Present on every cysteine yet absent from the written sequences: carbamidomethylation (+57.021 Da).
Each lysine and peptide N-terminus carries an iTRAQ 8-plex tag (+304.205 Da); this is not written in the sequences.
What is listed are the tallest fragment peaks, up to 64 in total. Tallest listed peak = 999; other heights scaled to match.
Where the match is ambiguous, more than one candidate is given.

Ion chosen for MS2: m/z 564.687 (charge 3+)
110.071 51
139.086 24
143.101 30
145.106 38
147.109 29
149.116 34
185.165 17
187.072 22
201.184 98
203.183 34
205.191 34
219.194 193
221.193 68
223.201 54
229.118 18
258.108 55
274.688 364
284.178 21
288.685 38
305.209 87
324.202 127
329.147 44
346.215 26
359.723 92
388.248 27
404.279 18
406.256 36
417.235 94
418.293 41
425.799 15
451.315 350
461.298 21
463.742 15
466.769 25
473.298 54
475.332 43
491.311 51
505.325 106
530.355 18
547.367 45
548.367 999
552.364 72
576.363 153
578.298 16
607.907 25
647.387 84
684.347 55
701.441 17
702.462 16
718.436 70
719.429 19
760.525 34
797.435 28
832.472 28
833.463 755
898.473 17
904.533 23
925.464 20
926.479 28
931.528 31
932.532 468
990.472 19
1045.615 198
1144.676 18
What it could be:
- TVAAADVLVPK (prob. 99%)
PTMs: only the fixed ones
Theoretical neutral mass: 1691.0443 Da
Matched intensity: 65%
Cleavages seen: 9 of 10
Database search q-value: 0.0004
From protein: Aminoacyl-tRNA synthetase class II (D/K/N) domain-containing protein (PTTT1_LOCUS1635, A0A8J9SUG6)
Protein positions: 70-80
Peak assignments: y1 451.315 | y2 548.367 | y2²⁺ 274.688 | y4 760.525 | b1 406.256 | b2 505.325 | b3 576.363 | b5 718.436 | b6 833.463 | b7 932.532 | b8 1045.615 | b9 1144.676 | y2-H2O 530.355 | a7 904.533 | int AD 187.072 | int AAD 258.108 | cleaved tag 305.209

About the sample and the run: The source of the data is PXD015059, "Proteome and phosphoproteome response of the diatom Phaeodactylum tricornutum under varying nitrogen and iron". The sample under study is from Phaeodactylum tricornutum. Recorded for this sample: material: cells. The protease here was trypsin. The spectra were recorded on LTQ Orbitrap Velos.